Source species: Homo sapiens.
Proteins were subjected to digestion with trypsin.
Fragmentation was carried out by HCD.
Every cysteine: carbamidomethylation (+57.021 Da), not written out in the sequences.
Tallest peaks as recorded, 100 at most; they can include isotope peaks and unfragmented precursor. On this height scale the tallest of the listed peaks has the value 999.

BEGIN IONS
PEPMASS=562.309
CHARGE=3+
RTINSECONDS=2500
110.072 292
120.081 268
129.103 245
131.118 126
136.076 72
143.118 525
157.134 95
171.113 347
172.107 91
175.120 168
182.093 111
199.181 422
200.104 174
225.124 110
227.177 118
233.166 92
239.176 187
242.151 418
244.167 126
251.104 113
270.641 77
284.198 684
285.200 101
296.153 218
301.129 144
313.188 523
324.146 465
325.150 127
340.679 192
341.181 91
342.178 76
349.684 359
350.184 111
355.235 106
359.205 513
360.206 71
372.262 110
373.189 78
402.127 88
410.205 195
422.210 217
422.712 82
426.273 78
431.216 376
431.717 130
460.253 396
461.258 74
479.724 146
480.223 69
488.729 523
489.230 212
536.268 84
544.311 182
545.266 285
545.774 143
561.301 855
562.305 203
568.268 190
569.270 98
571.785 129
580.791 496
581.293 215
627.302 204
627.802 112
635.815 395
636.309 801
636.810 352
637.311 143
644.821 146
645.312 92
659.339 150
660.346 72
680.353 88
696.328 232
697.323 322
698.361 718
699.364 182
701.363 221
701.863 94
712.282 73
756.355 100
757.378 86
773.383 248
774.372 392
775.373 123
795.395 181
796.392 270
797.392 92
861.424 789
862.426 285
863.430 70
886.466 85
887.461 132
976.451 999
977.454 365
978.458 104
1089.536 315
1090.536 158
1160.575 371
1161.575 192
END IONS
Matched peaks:
110.072 immonium H
136.076 immonium Y
143.118 a2
171.113 b2
172.107 internal QA-CO
175.120 y1
199.181 internal LI-CO
200.104 internal QA
227.177 internal LI
242.151 internal IQ
284.198 b3
285.200 b3 13C
301.129 internal YH
313.188 internal IQA
340.679 y6-H2O(2+)
341.181 y6-H2O(2+) 13C
342.178 y3-NH3
349.684 y6(2+)
350.184 y6(2+) 13C
355.235 internal IIQ
359.205 y3
360.206 y3 13C
422.210 y7-H2O(2+)
422.712 y7-H2O(2+) 13C
426.273 internal IIQA
431.216 y7(2+)
431.717 y7(2+) 13C
460.253 y4
461.258 y4 13C
479.724 y8-H2O(2+)
480.223 y8-H2O(2+) 13C
488.729 y8(2+)
489.230 y8(2+) 13C
536.268 y9-H2O(2+)
545.266 y9(2+)
562.305 precursor(3+)
571.785 y10-H2O(2+)
580.791 y10(2+)
581.293 y10(2+) 13C
635.815 y11-H2O(2+)
636.309 y11-NH3(2+)
636.810 y11-NH3(2+) 13C
637.311 y11-NH3(2+) 13C2
644.821 y11(2+)
680.353 y6-H2O
698.361 y6
699.364 y6 13C
701.363 y12(2+)
701.863 y12(2+) 13C
861.424 y7
862.426 y7 13C
863.430 y7 13C2
976.451 y8
977.454 y8 13C
978.458 y8 13C2
1089.536 y9
1090.536 y9 13C
1160.575 y10
1161.575 y10 13C
Ranked matches:
1. GLIIQALN[+0.9840]YHTTPSR (high, 99%)
Formula: C75H121N21O23; Matched intensity: 69%; Backbone bonds with an ion: 11 of 14; Protein match: Kelch-like protein 34 (KLHL34, Q8N239); Stretches of unproven order: G1-L2, H10-T11, P13-S14